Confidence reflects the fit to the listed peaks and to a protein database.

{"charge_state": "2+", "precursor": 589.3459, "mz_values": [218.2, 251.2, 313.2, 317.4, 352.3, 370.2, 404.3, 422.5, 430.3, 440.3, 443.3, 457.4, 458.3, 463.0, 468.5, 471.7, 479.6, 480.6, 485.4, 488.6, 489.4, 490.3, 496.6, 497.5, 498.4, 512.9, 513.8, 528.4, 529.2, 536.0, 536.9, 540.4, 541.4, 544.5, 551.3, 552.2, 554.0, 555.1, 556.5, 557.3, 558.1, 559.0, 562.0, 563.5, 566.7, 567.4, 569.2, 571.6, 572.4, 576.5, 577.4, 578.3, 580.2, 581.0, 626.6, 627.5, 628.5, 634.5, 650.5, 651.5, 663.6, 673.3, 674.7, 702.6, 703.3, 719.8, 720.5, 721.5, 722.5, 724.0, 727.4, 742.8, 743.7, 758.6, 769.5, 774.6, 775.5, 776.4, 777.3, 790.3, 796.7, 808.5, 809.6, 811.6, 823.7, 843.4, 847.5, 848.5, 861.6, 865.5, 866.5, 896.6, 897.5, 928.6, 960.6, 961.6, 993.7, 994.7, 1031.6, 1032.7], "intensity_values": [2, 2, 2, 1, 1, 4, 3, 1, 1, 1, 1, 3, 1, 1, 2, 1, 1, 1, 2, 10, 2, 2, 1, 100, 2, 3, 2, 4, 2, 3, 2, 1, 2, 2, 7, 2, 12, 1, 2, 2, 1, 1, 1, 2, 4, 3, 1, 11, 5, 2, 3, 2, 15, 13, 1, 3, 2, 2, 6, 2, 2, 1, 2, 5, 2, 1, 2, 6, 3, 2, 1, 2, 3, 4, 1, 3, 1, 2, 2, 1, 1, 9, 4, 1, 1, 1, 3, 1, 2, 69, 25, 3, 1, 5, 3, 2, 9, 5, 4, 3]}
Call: ALKGSAVFSVAK
Est. probability: 99%
Modified residues: none; Elemental formula: C54H92N14O15; Calculated monoisotopic mass: 1176.6867 Da; Explained intensity: 66%; Bond coverage: 10 of 11; Measured neutral mass: 1176.677 Da; Residues whose order the peaks leave open: S9-V10
Marked peaks:
y2	218.2
y4	404.3
y5	551.3
y6	650.5
y7	721.5
y8	808.5
y9	865.5
y10	993.7
y10(2+)	497.5
y11(2+)	554.0
b3	313.2
b4	370.2
b5	457.4
b6	528.4
b7	627.5
b8	774.6
b10	960.6
b11	1031.6
y9-H2O	847.5
precursor-H2O(2+)	580.2
b5 13C	458.3
b6 13C	529.2
y5 13C	552.2
y6 13C	651.5
y7 13C	722.5
b8 13C	775.5
y8 13C	809.6
y9 13C	866.5
y10 13C	994.7
b11 13C	1032.7

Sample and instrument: Sample source (organism): Chlamydomonas reinhardtii. Conditions of this sample: run type: fraction series; strain: UTEX 2337 (cell wall-less); material: whole cells; extract: nuclear extract (CelLytic PN kit); method: size exclusion fractionation (BioSep-SEC-s4000), Orbitrap Fusion; fraction: 34. The protease here was trypsin. MS2 resolution: low (0.5 m/z tolerance).